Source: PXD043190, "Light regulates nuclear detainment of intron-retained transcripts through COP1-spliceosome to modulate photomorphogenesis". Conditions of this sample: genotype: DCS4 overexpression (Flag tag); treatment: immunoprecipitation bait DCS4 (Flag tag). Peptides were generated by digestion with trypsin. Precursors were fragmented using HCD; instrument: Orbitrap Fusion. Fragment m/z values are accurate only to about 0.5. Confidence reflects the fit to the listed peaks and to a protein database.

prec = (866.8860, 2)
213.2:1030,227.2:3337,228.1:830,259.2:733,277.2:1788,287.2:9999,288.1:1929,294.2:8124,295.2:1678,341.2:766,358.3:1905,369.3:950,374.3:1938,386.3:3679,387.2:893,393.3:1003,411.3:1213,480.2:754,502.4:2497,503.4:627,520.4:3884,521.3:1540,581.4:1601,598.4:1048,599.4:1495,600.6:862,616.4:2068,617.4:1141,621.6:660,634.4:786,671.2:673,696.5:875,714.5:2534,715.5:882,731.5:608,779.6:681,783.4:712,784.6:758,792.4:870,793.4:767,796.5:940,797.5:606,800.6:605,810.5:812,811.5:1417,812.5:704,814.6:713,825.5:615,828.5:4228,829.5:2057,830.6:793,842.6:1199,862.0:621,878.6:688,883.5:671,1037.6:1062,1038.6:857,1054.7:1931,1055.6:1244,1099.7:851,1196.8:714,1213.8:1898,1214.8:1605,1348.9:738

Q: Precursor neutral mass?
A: 1731.757 Da, which is the difference m/z − 1.00728 multiplied by 2.

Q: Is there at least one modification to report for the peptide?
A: No, nothing to report.

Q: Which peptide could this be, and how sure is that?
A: TGQVPDPTSTDNPEFQ
Posterior probability: 99%
Close rivals: none

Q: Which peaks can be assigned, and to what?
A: 259.2 is a_3; 277.2 is y_2-NH3; 287.2 is b_3; 294.2 is y_2; 358.3 is a_4; 369.3 is b_4-NH3; 386.3 is b_4; 387.2 is b_4 13C; 502.4 is y_4-H2O; 520.4 is y_4; 521.3 is y_4 13C; 581.4 is b_6-NH3; 598.4 is b_6; 616.4 is y_5-H2O; 634.4 is y_5; 731.5 is y_6-H2O; 779.6 is b_8-NH3; 796.5 is b_8; 797.5 is b_8 13C; 883.5 is b_9

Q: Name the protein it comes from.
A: Adenosylhomocysteinase 1 (SAHH1, O23255), residues 160 to 175 (shared; other genes: 3).